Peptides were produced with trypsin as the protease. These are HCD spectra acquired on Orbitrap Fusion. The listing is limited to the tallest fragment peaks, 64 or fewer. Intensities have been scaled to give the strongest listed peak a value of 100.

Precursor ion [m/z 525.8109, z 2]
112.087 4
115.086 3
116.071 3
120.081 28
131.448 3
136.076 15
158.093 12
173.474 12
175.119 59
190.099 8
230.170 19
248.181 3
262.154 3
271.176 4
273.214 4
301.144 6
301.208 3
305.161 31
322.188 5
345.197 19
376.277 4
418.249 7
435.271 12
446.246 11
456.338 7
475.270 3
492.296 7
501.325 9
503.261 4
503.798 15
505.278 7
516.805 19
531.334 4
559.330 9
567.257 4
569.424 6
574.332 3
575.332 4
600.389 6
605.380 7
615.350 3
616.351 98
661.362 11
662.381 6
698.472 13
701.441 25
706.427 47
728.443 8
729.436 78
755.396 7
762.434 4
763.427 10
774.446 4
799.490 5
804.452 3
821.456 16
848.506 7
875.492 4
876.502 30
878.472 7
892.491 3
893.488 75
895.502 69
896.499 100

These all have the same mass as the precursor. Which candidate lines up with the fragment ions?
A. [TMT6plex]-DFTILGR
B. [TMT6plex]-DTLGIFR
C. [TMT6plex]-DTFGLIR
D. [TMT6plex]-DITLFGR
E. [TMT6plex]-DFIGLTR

Selected: B, [TMT6plex]-DTLGIFR.

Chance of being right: 99%
Explained peaks: b4 = 616.35, b5 = 729.44, y1 = 175.12, y6 = 706.43, y2-NH3 = 305.16, b6 = 876.50, Imm-F = 120.08, a5 = 701.44, p-H2O++ = 516.81, whole tag = 230.17, b1 = 345.20, y3 = 435.27, y1-NH3 = 158.09, b2 = 446.25, b3 = 559.33, a6 = 848.51, a2 = 418.25, y4 = 492.30, y5 = 605.38, y2 = 322.19, a3 = 531.33, Imm-R-NH3 = 112.09, y4-NH3 = 475.27
Probable second peptide in the scan: [TMT6plex]-VATVQALSGTGALR (3+, m/z 524.98): b3 = 501.33, y6 = 574.33, b4 = 600.39, y7 = 661.36, y8 = 774.45, b6 = 799.49